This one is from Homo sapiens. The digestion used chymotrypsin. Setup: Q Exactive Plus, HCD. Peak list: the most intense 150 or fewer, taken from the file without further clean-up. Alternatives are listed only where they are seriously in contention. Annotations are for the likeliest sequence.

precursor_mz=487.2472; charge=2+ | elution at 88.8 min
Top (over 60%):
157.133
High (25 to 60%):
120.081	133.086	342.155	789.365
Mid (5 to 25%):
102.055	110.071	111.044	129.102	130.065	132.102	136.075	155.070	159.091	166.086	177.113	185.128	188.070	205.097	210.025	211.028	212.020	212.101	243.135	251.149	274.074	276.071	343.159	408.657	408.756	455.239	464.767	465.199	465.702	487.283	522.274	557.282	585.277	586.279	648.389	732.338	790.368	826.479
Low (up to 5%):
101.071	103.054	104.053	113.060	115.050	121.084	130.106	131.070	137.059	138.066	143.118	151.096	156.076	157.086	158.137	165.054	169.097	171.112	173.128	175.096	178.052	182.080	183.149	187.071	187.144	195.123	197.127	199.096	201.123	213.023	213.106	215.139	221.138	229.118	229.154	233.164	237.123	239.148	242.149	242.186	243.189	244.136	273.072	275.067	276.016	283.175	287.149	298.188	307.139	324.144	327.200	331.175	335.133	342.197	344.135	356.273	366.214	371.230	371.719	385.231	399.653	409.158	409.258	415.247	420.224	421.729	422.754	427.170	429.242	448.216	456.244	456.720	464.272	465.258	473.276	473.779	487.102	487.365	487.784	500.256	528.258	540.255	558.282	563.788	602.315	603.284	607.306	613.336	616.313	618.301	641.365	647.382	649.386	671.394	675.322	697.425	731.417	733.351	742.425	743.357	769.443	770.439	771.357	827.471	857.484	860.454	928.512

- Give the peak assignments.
  110.071: imm(H); 136.075: imm(Y); 157.133: a2; 158.137: a2 iso1; 159.091: imm(W); 185.128: b2; 205.097: y1; 242.149: b3; 324.144: y2-H2O; 335.133: GGGY internal; 342.155: y2; 343.159: y2 iso1; 455.239: y3; 456.244: y3 iso1; 618.301: y4; 675.322: y5; 732.338: y6; 789.365: y7; 790.368: y7 iso1

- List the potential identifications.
  ALGGGYLHW (prob. 99%)